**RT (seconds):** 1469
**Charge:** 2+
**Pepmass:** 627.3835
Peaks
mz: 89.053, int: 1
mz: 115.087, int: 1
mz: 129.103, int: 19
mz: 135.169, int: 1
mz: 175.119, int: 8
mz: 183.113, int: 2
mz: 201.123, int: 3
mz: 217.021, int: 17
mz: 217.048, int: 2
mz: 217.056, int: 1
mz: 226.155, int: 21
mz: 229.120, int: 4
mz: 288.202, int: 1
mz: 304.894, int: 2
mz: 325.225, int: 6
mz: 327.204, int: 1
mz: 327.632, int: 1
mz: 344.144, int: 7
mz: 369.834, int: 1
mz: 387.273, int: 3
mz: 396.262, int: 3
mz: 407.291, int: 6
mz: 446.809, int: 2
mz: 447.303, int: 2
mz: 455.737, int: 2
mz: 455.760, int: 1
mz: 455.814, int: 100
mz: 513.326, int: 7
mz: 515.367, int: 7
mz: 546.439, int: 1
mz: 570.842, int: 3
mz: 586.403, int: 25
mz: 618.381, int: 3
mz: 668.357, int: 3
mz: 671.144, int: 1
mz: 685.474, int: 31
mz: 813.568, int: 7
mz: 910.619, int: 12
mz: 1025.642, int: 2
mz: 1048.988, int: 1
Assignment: LDDPKVAKVLR, 99%
Theoretical neutral mass: 1252.7503 Da | Error: +1.7 ppm | From protein: Uncharacterized protein (HERILL_LOCUS6160, A0A7R8UMF6)
Peak annotations: 175.119 (y1), 201.123 (a2), 226.155 (int(PK)), 229.120 (b2), 288.202 (y2), 325.225 (int(PKV)), 344.144 (b3), 387.273 (y3), 396.262 (int(PKVA)), 407.291 (y7++), 447.303 (y8-NH3++), 455.814 (y8++), 513.326 (y9++), 515.367 (y4), 570.842 (y10++), 586.403 (y5), 618.381 (precursor-H2O++), 668.357 (b6), 685.474 (y6), 813.568 (y7), 910.619 (y8), 1025.642 (y9)

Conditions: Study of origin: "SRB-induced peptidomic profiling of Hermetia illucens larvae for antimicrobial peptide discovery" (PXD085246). The biological source of the sample is Hermetia illucens. Sample conditions: material: whole larvae; time: fifth-instar larvae, 24 h after challenge; treatment: untreated control; extract: 8 M urea lysate, ultrafiltration filtrate (peptides). The peptides went into the measurement without being digested by a protease. Note that the data were acquired on Q Exactive HF-X with HCD fragmentation.